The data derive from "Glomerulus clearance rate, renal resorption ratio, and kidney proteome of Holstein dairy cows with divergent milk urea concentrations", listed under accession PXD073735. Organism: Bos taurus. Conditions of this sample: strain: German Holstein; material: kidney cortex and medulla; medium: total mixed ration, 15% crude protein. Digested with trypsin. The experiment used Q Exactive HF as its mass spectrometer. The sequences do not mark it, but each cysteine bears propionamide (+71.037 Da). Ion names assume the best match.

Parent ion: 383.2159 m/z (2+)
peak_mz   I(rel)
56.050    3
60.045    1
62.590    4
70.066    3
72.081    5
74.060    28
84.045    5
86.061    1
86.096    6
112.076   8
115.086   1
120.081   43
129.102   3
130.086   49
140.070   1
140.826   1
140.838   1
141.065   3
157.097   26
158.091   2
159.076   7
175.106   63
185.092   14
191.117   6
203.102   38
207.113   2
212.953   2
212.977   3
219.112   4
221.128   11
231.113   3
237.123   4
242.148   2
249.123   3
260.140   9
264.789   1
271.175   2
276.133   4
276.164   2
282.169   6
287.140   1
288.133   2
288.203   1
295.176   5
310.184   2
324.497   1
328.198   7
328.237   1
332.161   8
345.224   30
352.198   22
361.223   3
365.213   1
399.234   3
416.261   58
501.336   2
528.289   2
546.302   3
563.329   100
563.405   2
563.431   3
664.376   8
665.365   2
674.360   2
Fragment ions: 288.203 (y2 +LR), 345.224 (y3 +G), 416.261 (y4 +A), 563.329 (y5 +F), 282.169 (y5^2+), 664.376 (y6 +T), 203.102 (b2 +TT), 158.091 (y1-17), 271.175 (y2-17), 328.198 (y3-17), 399.234 (y4-17), 546.302 (y5-17), 185.092 (b2-18), 332.161 (b3-18), 74.060 (a1), 175.106 (a2), 191.117 (int FA-28), 219.112 (int FA), 221.128 (int TF-28), 231.113 (int TF-18), 242.148 (int AGL), 249.123 (int TF), 276.133 (int FAG), 86.096 (L/I immonium), 120.081 (F immonium)
Possible peptides: {"TTFAGLR": "near certain, 99%"}
Mass error: -1.1 ppm
Cleavages seen: 5 of 6
Observed mass: 764.417 Da